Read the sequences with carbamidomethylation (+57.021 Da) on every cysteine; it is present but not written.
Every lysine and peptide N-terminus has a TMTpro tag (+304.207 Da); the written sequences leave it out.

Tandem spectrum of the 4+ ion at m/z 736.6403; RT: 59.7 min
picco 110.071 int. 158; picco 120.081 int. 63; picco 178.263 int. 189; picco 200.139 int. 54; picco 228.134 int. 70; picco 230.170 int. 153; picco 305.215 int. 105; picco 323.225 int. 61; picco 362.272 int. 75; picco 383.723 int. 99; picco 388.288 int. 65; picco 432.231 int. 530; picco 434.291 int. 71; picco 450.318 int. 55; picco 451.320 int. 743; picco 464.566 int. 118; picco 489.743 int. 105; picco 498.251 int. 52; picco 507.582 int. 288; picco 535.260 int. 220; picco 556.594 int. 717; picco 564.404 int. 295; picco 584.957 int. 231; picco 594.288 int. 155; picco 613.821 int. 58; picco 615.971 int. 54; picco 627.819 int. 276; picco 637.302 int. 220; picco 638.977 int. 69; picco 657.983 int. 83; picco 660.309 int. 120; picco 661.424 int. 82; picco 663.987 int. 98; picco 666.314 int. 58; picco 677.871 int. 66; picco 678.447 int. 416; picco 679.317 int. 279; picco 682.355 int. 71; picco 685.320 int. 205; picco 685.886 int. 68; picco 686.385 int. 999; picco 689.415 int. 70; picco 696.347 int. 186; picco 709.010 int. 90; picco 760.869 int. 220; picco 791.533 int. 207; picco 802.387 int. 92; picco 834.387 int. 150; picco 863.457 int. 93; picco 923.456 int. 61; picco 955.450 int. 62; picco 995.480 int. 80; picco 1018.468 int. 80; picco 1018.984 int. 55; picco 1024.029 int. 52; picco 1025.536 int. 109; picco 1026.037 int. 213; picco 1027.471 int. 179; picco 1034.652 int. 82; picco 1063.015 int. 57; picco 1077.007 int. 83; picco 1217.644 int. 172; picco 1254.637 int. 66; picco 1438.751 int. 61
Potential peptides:
#1 TREGN[Deamidated]DLYHEM[Oxidation]IESGVINLK: very likely, 90%
Elemental formula: C115[13C]14H209N29[15N]4O42S
Calculated monoisotopic mass: 2942.5305 Da
Error: +0.6 ppm
Source protein: ATP synthase F(1) complex catalytic subunit beta, mitochondrial (Atp5f1b, P56480)
Residues: 240-259
Precursor neutral mass: 2942.532 Da
Ion assignments:
y1+: 451.320
b11+++: 556.594
b5++: 432.231
y3+: 678.447
y2+: 564.404
b10+++: 507.582
b8++: 627.819
b10++: 760.869
b13+++: 637.302
y4+: 791.533
b15+++: 685.320
b9++: 696.347
b15++: 1027.471
Imm-H: 110.071
b12+++: 594.288
b11++: 834.387
b9+++: 464.566
b6++: 489.743
cleaved tag: 305.215
b5+: 863.457
b16++: 1077.007
y3-NH3+: 661.424
y7+: 1034.652
b15-H2O++: 1018.468
y1-NH3+: 434.291
internal IN: 228.134
b8+: 1254.637
b13++: 955.450
b14+++: 666.314
internal IN-CO: 200.139

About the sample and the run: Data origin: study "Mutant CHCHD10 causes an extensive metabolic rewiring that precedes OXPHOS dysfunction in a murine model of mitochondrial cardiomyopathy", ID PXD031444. organism=Mus musculus. Sample details: material: heart. Digestion was done with trypsin. Run on Orbitrap Fusion Lumos, fragmented with HCD.